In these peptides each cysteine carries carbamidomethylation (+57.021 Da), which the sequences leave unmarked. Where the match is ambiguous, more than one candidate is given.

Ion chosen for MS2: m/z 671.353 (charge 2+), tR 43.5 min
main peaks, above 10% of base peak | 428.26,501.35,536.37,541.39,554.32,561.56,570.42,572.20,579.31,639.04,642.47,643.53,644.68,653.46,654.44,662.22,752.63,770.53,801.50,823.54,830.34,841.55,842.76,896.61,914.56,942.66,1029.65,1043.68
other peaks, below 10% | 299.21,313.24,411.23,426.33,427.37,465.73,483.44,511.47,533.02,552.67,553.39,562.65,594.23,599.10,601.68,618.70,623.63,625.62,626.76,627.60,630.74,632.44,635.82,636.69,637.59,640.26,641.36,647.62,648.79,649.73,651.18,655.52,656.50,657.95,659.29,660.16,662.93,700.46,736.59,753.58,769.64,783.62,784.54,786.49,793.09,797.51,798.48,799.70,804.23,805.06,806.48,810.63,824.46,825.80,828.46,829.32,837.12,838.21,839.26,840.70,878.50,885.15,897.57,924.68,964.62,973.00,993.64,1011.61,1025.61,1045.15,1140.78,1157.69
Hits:
1) ALQSTAQTLENR[Label:13C(6)15N(4)] [99%]
Mods: a heavy SILAC label on R12
Elemental formula: C48[13C]6H94N14[15N]4O21
Explained intensity: 51%
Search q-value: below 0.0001
Organism: Staphylococcus aureus
Precursor neutral mass: 1340.691 Da
Residues the ladder does not order: A1-L2, N11-R12
Annotation: 299.21 -> y2, 313.24 -> b3, 428.26 -> y3, 483.44 -> b5-H2O, 501.35 -> b5, 541.39 -> y4, 554.32 -> b6-H2O, 570.42 -> y10-H2O^2+, 579.31 -> y10^2+, 642.47 -> y5, 643.53 -> y5 M+1, 662.22 -> p-H2O^2+, 700.46 -> b7, 770.53 -> y6, 801.50 -> b8, 823.54 -> y7-H2O, 841.55 -> y7, 896.61 -> b9-H2O, 914.56 -> b9, 924.68 -> y8-H2O, 942.66 -> y8, 1011.61 -> y9-H2O, 1025.61 -> b10-H2O, 1029.65 -> y9, 1043.68 -> b10

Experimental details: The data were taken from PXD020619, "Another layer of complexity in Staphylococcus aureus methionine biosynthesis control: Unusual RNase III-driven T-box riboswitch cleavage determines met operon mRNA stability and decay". Material from Staphylococcus aureus subsp. aureus str. Newman was analysed. The peptides result from digestion with trypsin. Acquired with CID fragmentation. The fragment scans are low resolution (about ±0.5 m/z).